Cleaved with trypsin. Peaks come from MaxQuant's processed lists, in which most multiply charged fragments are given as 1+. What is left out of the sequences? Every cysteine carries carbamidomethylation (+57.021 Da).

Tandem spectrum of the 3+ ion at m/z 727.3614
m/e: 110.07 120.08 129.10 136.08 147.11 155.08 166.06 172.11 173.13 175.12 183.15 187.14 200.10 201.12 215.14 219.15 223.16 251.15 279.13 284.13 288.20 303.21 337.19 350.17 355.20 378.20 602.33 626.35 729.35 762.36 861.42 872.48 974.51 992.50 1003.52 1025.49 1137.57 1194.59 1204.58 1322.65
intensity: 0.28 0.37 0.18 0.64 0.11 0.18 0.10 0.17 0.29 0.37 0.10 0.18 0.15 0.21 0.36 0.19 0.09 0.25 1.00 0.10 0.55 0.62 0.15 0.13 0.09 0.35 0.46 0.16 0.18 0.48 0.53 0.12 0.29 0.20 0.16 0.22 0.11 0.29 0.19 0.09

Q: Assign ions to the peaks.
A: y1 +R = 175.12; y2 +K = 303.21; y5 +PSD = 602.33; y6 +C = 762.36; y7 +V = 861.42; y8 +I = 974.51; y9 +Y = 1137.57; y10 +G = 1194.59; y11 +Q = 1322.65; b2 +QA = 200.10; b3-NH3 = 284.13; b10-H2O = 1025.49; a2 = 172.11; int TV-CO = 173.13; int TV = 201.12; immonium Y = 136.08

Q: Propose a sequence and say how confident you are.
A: QATVESLEQGYIVCPSDKR 99%

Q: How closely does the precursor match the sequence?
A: By calculation the m/z is 727.3599, which means an error of +2.0 ppm.

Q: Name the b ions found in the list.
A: b2.